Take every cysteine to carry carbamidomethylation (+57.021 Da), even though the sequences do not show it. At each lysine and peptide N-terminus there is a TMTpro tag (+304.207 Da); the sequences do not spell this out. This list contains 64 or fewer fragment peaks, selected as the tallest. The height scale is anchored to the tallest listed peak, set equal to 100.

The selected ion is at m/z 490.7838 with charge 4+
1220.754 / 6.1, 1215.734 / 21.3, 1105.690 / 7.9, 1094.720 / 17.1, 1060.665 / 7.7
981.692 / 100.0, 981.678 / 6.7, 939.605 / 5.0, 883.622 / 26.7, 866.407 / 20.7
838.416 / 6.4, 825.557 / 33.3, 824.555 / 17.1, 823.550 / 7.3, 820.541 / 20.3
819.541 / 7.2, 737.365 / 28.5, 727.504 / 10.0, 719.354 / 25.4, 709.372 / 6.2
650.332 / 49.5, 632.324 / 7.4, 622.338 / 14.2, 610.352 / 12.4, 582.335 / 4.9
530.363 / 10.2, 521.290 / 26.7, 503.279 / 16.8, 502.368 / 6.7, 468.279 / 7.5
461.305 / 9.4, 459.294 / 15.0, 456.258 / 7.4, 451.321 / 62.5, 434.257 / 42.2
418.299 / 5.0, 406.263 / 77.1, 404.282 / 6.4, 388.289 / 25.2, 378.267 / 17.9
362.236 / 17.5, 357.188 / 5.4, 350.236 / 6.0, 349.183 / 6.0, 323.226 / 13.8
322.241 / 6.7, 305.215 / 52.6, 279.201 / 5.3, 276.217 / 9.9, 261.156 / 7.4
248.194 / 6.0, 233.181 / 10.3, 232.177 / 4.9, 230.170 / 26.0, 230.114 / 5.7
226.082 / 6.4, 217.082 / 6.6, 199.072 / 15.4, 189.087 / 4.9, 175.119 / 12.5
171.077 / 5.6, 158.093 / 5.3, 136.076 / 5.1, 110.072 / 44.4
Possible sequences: {"ESESENPKK": "confident, 99%"}
Monoisotopic mass: 1959.1095 Da | Mass error: -1.7 ppm | Explained intensity: 44% | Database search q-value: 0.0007 | Species: Python bivittatus | Stretches of unproven order: N6-P7
Assignments: a1 406.263, y1 451.321, cleaved tag 305.215, b3 650.332, b1 434.257, b4 737.365, b2 521.290, y2 883.622, b4-H2O 719.354, b5 866.407, y4 1094.720, b2-H2O 503.279, a3 622.338, b3-H2O 632.324, a5 838.416, a4 709.372

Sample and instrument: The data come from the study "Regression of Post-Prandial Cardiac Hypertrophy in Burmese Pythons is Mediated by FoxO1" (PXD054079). Organism: Python bivittatus. The sample: material: heart ventricle tissue; mixed: pooled feeding timepoints (TMT multiplex). Proteins were subjected to digestion with trypsin. Analysis was carried out on Q Exactive HF-X. Peaks come from MaxQuant's processed lists, in which most multiply charged fragments are given as 1+.